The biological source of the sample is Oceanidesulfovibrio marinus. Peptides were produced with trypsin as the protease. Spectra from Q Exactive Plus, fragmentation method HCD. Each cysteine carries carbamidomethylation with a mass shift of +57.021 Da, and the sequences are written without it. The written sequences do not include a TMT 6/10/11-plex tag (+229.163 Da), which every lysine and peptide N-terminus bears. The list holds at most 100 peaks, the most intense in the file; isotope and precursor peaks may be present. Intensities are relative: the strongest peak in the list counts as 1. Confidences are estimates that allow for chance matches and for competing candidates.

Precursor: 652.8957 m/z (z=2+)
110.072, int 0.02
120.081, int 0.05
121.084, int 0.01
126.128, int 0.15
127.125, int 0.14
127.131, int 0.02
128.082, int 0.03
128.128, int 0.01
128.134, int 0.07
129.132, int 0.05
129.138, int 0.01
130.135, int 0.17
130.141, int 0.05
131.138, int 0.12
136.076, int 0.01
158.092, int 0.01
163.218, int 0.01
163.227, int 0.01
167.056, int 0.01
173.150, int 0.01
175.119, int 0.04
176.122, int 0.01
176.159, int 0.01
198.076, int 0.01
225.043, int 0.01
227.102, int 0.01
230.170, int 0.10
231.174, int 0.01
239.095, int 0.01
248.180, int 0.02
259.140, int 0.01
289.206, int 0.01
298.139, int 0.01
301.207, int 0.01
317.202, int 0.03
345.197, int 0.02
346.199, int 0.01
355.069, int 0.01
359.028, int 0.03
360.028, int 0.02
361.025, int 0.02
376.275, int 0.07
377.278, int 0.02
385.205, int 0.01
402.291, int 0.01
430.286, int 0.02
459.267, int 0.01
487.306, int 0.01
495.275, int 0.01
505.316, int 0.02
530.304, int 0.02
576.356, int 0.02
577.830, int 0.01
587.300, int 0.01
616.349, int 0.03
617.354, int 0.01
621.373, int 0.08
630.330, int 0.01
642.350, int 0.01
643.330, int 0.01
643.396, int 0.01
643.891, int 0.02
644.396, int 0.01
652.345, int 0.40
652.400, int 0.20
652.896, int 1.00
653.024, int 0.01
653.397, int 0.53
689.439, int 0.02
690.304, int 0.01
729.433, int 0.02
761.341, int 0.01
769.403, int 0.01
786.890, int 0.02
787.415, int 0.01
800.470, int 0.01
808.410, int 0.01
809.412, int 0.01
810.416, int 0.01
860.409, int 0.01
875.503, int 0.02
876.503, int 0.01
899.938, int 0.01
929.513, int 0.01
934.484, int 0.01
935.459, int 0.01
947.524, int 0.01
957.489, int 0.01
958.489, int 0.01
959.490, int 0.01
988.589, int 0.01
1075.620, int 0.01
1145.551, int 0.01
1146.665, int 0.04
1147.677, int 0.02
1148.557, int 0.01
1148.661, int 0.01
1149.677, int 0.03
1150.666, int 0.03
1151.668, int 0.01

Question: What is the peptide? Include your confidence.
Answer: SLGELAEK
Match confidence: 0.99

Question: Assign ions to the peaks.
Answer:
reporter 126.128
reporter 127.125
reporter 127.131
reporter 128.128
reporter 128.134
reporter 129.132
reporter 129.138
reporter 130.135
reporter 130.141
reporter 131.138
intact tag 230.170
intact tag isotope 231.174
a_1+ 289.206
b_1+ 317.202
y_1+ 376.275
y_1+ isotope 377.278
a_2+ 402.291
b_2+ 430.286
b_3+ 487.306
y_2+ 505.316
y_3+ 576.356
b_4+ 616.349
b_4+ isotope 617.354
precursor-H2O++ 643.891
precursor-H2O++ isotope 644.396
precursor++ 652.896
precursor++ isotope 653.397
y_4+ 689.439
b_5+ 729.433
b_6+ 800.470
y_6+ 875.503
y_6+ isotope 876.503
b_7+ 929.513
y_7+ 988.589

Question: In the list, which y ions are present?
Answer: y1, y2, y3, y4, y6 and y7.

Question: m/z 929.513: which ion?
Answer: The ion b_7+ gives the peak at m/z 929.513; it corresponds to the first 7 residues (SLGELAE), charge 1+.

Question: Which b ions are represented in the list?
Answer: b1, b2, b3, b4, b5, b6 and b7.